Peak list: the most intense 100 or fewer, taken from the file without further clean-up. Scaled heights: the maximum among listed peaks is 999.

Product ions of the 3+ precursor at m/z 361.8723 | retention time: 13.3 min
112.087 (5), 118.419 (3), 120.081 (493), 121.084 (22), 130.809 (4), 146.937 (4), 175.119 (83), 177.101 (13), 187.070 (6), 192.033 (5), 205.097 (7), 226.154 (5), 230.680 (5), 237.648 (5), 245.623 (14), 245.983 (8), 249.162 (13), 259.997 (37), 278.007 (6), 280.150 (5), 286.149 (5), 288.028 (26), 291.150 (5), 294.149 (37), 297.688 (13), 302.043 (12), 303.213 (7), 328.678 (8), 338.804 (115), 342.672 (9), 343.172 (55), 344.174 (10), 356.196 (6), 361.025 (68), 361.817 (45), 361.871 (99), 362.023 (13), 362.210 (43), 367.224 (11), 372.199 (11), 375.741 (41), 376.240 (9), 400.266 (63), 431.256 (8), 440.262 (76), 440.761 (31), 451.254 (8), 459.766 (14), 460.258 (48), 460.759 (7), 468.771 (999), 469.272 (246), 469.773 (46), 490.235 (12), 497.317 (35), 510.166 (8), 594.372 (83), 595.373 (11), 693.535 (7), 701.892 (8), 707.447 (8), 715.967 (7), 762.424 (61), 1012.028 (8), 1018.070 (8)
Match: FGERPPPKR (almost certain, 99%)
Modifications: none | Bond coverage: 8 of 8 | Taxon: Homo sapiens | Residues whose order the peaks leave open: none
Ion assignments: 112.087: R-17 immonium, 120.081: F immonium, 121.084: F immonium M+1, 175.119: y1, 177.101: a2, 187.070: int(GE), 205.097: b2, 226.154: int(PK), 245.623: b4(2+), 249.162: y4(2+), 286.149: int(ER), 294.149: b5(2+), 297.688: y5(2+), 303.213: y2, 342.672: b6(2+), 343.172: int(GER), 344.174: int(GER) M+1, 356.196: prec-17(3+), 361.871: prec(3+), 367.224: y6-17(2+), 375.741: y6(2+), 376.240: y6(2+) M+1, 400.266: y3, 431.256: y7-18(2+), 440.262: y7(2+), 440.761: y7(2+) M+1, 459.766: y8-18(2+), 460.258: y8-17(2+), 460.759: y8-17(2+) M+1, 468.771: y8(2+), 469.272: y8(2+) M+1, 469.773: y8(2+) M+2, 490.235: b4, 497.317: y4, 594.372: y5, 595.373: y5 M+1

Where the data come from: The sample is from Homo sapiens. The sample was digested using trypsin. Which fragmentation method? HCD.